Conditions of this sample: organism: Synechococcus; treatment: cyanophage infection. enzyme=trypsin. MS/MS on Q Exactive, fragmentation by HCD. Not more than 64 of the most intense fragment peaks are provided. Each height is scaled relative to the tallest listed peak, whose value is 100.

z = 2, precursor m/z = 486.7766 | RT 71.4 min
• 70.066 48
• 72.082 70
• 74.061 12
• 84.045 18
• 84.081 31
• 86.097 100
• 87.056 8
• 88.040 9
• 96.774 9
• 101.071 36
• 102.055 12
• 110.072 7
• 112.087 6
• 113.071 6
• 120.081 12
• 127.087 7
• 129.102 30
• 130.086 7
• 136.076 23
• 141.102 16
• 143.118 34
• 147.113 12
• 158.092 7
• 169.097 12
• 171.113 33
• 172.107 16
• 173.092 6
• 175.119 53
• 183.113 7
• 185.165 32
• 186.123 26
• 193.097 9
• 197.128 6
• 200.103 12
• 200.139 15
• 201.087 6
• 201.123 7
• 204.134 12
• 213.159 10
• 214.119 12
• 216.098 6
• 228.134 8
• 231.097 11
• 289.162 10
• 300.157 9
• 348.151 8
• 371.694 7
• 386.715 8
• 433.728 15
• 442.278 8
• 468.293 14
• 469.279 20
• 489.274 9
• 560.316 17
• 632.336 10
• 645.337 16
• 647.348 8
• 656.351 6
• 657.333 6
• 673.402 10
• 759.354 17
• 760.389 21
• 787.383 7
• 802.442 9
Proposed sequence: VAELATVNR
Estimated confidence: very strong
Elemental formula: C41H73N13O14 | Error: -1.4 ppm | Explained intensity: 39% | Backbone bonds with an ion: 6 of 8 | Measured neutral mass: 971.539 Da | Stretches of unproven order: V1-A2, T6-V7
Interpreted peaks: 175.119 -> y1, 289.162 -> y2, 489.274 -> y4, 560.316 -> y5, 673.402 -> y6, 802.442 -> y7, 171.113 -> b2, 300.157 -> b3, 158.092 -> y1-NH3, 143.118 -> a2, 72.082 -> immonium V, 74.061 -> immonium T, 84.045 -> immonium E-H2O, 86.097 -> immonium L/I, 87.056 -> immonium N, 102.055 -> immonium E, 112.087 -> immonium R-NH3